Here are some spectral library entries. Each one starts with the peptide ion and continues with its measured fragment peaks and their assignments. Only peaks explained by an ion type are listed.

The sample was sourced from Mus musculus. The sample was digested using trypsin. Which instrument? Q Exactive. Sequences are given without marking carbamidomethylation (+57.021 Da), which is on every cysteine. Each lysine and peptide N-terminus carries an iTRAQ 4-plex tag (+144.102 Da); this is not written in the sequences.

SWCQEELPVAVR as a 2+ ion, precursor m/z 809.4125
145.108 | 100 whole tag,
158.092 | 15 y1-17,
175.119 | 81 y1,
204.146 | 11 a1,
232.141 | 24 b1,
268.165 | 15 int PVA,
274.187 | 15 y2,
541.346 | 19 y5,
654.430 | 15 y6,
783.475 | 11 y7,
1200.605 | 18 y10
Certainty: very high

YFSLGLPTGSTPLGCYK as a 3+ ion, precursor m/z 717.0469
120.081 | 4 immonium F,
136.076 | 9 immonium Y,
145.109 | 10 whole tag,
171.113 | 11 int LG,
181.097 | 9 int PT-18,
183.149 | 16 int LP-28,
199.108 | 10 int PT,
211.144 | 6 int LP,
238.119 | 14 int PTG-18,
256.129 | 6 int PTG,
268.165 | 4 int GLP,
291.215 | 24 y1,
308.173 | 15 b1,
441.237 | 10 y6^2,
454.278 | 25 y2,
455.241 | 8 b2,
514.278 | 5 a3,
524.263 | 16 b3-18,
542.273 | 24 b3,
614.309 | 13 y3,
627.359 | 8 a4,
637.347 | 16 b4-18,
655.358 | 11 b4,
671.331 | 54 y4,
694.369 | 4 b5-18,
712.379 | 100 b5,
784.415 | 19 y5,
797.469 | 13 a6,
825.464 | 25 b6,
881.467 | 58 y6,
982.515 | 4 y7
Certainty: very high

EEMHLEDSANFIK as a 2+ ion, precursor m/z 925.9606
110.071 | 38 immonium H,
120.080 | 10 immonium F,
145.108 | 23 whole tag,
223.155 | 13 int HL-28,
246.157 | 17 a1,
251.150 | 14 int HL,
269.106 | 6 int MH,
273.118 | 6 int SAN,
274.152 | 33 b1,
291.214 | 100 y1,
362.182 | 6 int HLE-18,
375.199 | 20 a2,
380.192 | 7 int HLE,
398.148 | 6 int EMH,
403.194 | 74 b2,
404.299 | 35 y2,
506.239 | 27 a3,
534.235 | 69 b3,
551.366 | 17 y3,
643.300 | 37 a4,
653.284 | 7 b4-18,
665.412 | 9 y4,
671.293 | 39 b4,
784.379 | 7 b5,
823.481 | 9 y6,
913.420 | 7 b6
Certainty: very high